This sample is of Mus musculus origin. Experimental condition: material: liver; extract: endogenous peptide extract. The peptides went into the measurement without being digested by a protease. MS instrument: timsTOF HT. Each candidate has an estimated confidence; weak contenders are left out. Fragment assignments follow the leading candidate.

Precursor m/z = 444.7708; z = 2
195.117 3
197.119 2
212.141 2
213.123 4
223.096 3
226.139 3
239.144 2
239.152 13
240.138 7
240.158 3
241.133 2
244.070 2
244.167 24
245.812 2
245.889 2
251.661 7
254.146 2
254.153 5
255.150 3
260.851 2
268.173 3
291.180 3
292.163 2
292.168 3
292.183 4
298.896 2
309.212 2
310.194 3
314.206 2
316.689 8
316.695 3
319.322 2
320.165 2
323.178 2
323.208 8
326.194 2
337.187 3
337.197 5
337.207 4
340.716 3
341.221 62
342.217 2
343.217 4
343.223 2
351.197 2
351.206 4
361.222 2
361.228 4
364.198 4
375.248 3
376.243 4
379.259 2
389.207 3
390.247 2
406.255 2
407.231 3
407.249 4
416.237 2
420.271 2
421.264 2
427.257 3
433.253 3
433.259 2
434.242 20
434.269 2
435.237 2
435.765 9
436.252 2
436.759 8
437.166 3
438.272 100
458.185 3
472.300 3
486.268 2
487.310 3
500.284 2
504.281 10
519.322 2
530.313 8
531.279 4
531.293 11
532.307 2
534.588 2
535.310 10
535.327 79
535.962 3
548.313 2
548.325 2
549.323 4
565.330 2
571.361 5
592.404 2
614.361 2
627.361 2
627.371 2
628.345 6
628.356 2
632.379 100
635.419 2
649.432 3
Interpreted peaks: 244.167 (y2), 341.221 (y3), 438.272 (y4), 535.327 (y5), 632.379 (y6), 316.689 (y6^2), 226.139 (b4^2), 548.325 (b5), 323.208 (y3-H2O), 239.152 (b2-H2O), 240.138 (b2-NH3), 337.187 (b3-NH3), 433.259 (b4-H2O), 434.242 (b4-NH3), 530.313 (b5-H2O), 531.293 (b5-NH3), 627.361 (b6-H2O), 628.345 (b6-NH3), 435.765 (parent-H2O^2), 436.252 (parent-NH3^2), 292.168 (int. PPP), 240.158 (b2-H2O 13C)
Peptide call: QKPPPPPK
Certainty: 0.99
Lower-ranked matches: nothing close
Modified residues: none; Elemental formula: C42H69N11O10; Intensity explained: 67%; Bonds covered: 5 of 7; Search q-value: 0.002; Neutral mass: 887.527 Da